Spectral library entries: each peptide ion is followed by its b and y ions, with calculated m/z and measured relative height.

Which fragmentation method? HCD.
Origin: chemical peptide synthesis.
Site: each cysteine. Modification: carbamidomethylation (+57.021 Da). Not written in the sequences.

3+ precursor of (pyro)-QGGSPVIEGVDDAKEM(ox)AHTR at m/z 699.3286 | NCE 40
169.061 49 b2
175.119 64 y1
226.082 4 b3
276.167 48 y2
313.114 100 b4
410.167 59 b5
413.226 55 y3
444.721 18 y7(2+)
480.240 31 y8(2+)
484.263 66 y4
509.235 37 b6
537.753 19 y9(2+)
595.267 21 y10(2+)
622.320 4 b7
631.298 40 y5
644.801 8 y11(2+)
673.312 45 y12(2+)
737.833 25 y13(2+)
760.341 62 y6
794.375 21 y14(2+)
888.436 31 y7
959.473 26 y8
1074.500 14 y9
1189.527 31 y10
1345.616 11 y12
1474.659 5 y13

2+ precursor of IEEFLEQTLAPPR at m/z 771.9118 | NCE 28
175.119 7 y1
243.134 20 b2
272.172 4 y2
369.224 100 y3
372.177 16 b3
440.262 24 y4
519.245 11 b4
553.346 10 y5
586.327 1 y10(2+)
632.329 4 b5
654.393 14 y6
715.370 2 y12(2+)
761.372 4 b6
782.452 19 y7
889.430 2 b7
911.495 34 y8
990.478 3 b8
1024.579 22 y9
1103.562 2 b9
1171.647 15 y10
1174.599 4 b10
1300.690 16 y11
1429.732 2 y12

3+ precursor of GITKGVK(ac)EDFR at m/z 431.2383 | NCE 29
171.113 16 b2
175.119 9 y1
272.160 3 b3
322.187 41 y2
368.685 8 y5(2+)
400.255 2 b4
428.250 2 b8(2+)
437.214 25 y3
457.277 3 b5
510.777 26 y8(2+)
556.345 16 b6
561.301 85 y9(2+)
566.257 47 y4
726.451 2 b7
736.362 26 y5
835.431 8 y6
892.452 100 y7

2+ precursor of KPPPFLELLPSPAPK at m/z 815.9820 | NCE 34
147.113 12 y1
226.155 36 b2
244.166 100 y2
315.203 3 y3
323.208 3 b3
412.255 26 y4
499.287 5 y5
567.329 2 b5
596.340 45 y6
654.882 7 y12(2+)
680.413 3 b6
694.403 4 b13(2+)
703.408 85 y13(2+)
709.424 12 y7
742.929 2 b14(2+)
751.935 46 y14(2+)
809.456 4 b7
822.508 9 y8
922.540 7 b8
951.551 9 y9
1035.624 19 b9
1064.635 7 y10
1211.703 6 y11
1219.708 7 b11
1308.756 27 y12
1387.798 13 b13
1405.809 45 y13
1502.862 3 y14

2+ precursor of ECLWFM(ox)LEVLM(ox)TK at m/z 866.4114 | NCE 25
147.113 5 y1
248.160 16 y2
290.081 41 b2
395.196 30 y3
403.165 46 b3
508.280 34 y4
572.293 5 y9(2+)
589.244 20 b4
607.348 22 y5
665.333 17 y10(2+)
721.875 12 y11(2+)
849.475 30 y7
883.348 6 b6
996.510 56 y8
1143.579 100 y9
1224.543 5 b9
1329.658 46 y10
1337.627 4 b10
1442.742 15 y11
1484.662 2 b11

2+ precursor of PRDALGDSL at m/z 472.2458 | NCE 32
132.102 44 y1
219.134 45 y2
220.616 3 b4(2+)
254.161 9 b2
277.158 3 b5(2+)
305.669 2 b6(2+)
334.161 1 y3
363.182 23 b7(2+)
369.188 9 b3
406.698 8 b8(2+)
440.225 33 b4
553.309 40 b5
610.331 31 b6
725.358 100 b7
812.390 26 b8
846.432 1 y8

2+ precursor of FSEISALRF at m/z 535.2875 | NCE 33
166.086 39 y1
235.108 21 b2
322.187 7 y2
364.150 18 b3
435.271 9 y3
506.309 20 y4
593.341 100 y5
706.425 55 y6
835.467 54 y7
904.489 12 b8
922.499 55 y8

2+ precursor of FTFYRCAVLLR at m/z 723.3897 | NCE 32
175.119 100 y1
249.123 23 b2
288.203 9 y2
396.192 3 b3
401.287 15 y3
444.266 3 y7(2+)
473.716 7 b7(2+)
500.355 10 y4
523.250 4 b8(2+)
525.797 4 y8(2+)
571.393 14 y5
599.332 9 y9(2+)
649.856 3 y10(2+)
715.356 24 b5
731.423 46 y6
946.424 14 b7
1045.492 38 b8
1158.576 48 b9
1271.661 40 b10

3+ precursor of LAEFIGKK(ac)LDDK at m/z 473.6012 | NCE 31
147.113 26 y1
185.128 37 b2
262.140 67 y2
314.171 6 b3
377.167 12 y3
394.729 3 y6(2+)
423.240 23 y7(2+)
461.239 3 b4
479.782 34 y8(2+)
490.251 13 y4
553.316 44 y9(2+)
617.838 40 y10(2+)
653.356 83 y11(2+)
660.356 33 y5
788.451 12 y6
845.473 100 y7
958.557 31 y8
1105.625 16 y9

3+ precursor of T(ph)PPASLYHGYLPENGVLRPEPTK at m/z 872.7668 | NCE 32
147.113 15 y1
248.160 4 y2
345.213 35 y3
555.817 13 y10(2+)
571.309 10 y5
668.865 72 y12(2+)
725.407 11 y13(2+)
727.410 9 y6
806.938 5 y14(2+)
835.449 19 y15(2+)
903.979 28 y16(2+)
985.510 21 y17(2+)
996.584 17 y9
1042.052 10 y18(2+)
1085.568 25 y19(2+)
1110.627 22 y10
1121.087 22 y20(2+)
1169.613 87 y21(2+)
1218.140 10 y22(2+)
1239.669 10 y11
1336.722 100 y12
1449.806 11 y13
1669.891 10 y15

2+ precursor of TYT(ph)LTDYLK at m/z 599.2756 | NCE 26
147.113 44 y1
265.118 63 b2
423.260 16 y3
446.132 11 b3
538.287 21 y4
548.752 20 y8(2+)
639.335 100 y5
752.419 37 y6
933.433 65 y7

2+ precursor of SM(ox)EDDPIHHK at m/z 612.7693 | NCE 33
147.113 15 y1
235.075 55 b2
284.172 45 y2
316.187 5 y5(2+)
364.117 12 b3
421.231 43 y3
479.144 8 b4
495.736 10 y8(2+)
534.315 3 y4
569.253 9 y9(2+)
594.171 12 b5
631.367 100 y5
746.394 23 y6
804.308 4 b7
861.421 33 y7
941.367 7 b8
990.464 60 y8
1078.426 2 b9